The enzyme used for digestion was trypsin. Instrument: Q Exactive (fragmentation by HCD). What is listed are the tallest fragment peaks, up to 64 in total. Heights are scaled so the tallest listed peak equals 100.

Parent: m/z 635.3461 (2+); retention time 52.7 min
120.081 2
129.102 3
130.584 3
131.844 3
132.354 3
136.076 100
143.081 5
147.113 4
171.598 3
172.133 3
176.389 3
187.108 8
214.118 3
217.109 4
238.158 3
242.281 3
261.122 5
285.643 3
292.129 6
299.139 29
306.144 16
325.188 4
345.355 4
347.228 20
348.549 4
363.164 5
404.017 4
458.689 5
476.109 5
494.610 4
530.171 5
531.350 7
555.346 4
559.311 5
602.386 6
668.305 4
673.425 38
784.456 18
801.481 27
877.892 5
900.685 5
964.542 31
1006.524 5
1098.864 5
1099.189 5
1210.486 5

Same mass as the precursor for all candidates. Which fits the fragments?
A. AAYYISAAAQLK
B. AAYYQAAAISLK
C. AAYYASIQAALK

Best fit: B
The number of matched b and y ions is 5 for A, 10 for B and 5 for C.

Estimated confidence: 99%
Ion assignments:
- 129.102: y1-H2O+
- 136.076: imm. Y
- 143.081: b2+
- 147.113: y1+
- 214.118: int AAA
- 292.129: int YQ
- 306.144: b3+
- 347.228: y3+
- 363.164: int YQA
- 531.350: y5+
- 602.386: y6+
- 668.305: b6+
- 673.425: y7+
- 784.456: y8-NH3+
- 801.481: y8+
- 964.542: y9+